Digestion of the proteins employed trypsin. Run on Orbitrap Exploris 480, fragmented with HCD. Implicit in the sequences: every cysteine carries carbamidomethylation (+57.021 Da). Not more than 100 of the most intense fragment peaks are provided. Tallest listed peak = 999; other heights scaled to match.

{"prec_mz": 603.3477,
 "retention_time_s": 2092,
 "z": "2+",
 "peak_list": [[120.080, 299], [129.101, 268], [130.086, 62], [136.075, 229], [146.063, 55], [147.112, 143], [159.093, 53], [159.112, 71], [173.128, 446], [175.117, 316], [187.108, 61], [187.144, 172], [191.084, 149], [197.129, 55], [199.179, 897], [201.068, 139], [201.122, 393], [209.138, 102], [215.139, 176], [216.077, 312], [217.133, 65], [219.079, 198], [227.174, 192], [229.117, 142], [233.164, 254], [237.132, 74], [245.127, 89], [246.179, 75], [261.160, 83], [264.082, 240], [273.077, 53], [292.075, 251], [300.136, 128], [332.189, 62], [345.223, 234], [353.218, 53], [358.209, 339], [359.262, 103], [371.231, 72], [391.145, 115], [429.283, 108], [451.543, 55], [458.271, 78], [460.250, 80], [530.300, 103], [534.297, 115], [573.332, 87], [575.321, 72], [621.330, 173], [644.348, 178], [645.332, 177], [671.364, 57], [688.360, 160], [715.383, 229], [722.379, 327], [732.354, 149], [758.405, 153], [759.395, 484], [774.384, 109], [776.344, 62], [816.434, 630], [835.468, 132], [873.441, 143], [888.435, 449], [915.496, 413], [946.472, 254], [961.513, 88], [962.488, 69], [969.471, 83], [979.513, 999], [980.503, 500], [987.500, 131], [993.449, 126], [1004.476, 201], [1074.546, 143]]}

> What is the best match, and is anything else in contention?
LIGSLTSPYVR, 0.99

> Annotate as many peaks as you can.
imm. Y: 136.075
y1: 175.117
a2: 199.179
b2: 227.174
b4-H2O: 353.218
b4: 371.231
y4: 534.297
y5: 621.330
y6: 722.379
y7: 835.468
y9-H2O: 961.513
y9-NH3: 962.488
y9: 979.513

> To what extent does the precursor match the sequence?
Theory gives m/z 603.3481; the error is then -0.6 ppm.

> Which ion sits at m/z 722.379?
Peak at m/z 722.379, assigned y6: the last 6 residues (TSPYVR), charge 1+.

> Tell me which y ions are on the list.
y1, y4, y5, y6, y7 and y9.

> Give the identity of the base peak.
m/z 979.513 is assigned as y9, that is, the last 9 residues (GSLTSPYVR), charge 1+.